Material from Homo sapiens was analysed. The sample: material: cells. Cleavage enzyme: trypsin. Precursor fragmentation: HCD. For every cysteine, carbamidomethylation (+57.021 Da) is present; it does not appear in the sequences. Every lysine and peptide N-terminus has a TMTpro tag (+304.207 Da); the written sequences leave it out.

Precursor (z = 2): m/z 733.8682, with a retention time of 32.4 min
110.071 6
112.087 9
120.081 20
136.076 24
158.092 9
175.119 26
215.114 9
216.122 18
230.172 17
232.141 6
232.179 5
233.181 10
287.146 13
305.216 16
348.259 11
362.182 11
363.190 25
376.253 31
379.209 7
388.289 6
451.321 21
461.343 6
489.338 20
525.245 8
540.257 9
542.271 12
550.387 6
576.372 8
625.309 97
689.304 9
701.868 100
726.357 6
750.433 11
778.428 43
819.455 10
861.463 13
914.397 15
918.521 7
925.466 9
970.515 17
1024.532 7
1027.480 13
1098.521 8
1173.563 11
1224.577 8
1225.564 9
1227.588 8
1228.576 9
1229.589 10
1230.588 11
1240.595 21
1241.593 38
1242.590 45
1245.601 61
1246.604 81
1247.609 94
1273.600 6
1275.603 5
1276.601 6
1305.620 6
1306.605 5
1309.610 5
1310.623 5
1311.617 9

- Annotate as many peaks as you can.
  175.119,y1
232.141,y2
379.209,y3
542.271,y4
689.304,y5
376.253,b1
489.338,b2
576.372,b3
778.428,b5
925.466,b6
158.092,y1-17
215.114,y2-17
362.182,y3-17
525.245,y4-17
625.309,y5-64
914.397,y8-64
1027.480,y9-64
861.463,b6-64
1024.532,b7-64
348.259,a1
461.343,a2
750.433,a5
701.868,p-64^2+
112.087,Imm-R-17
120.081,Imm-F
136.076,Imm-Y
305.216,whole tag

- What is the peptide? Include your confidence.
  AISSDM[+15.9949]YFGR 99%

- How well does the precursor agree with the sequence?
  Calc. m/z 733.8671, error +1.5 ppm.

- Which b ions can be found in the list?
  b1, b2, b3, b5 and b6.

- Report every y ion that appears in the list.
  y1, y2, y3, y4 and y5.

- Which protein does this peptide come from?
  ADP-ribosylation factor GTPase-activating protein 3 (ARFGAP3, Q9NP61), residues 426 to 435.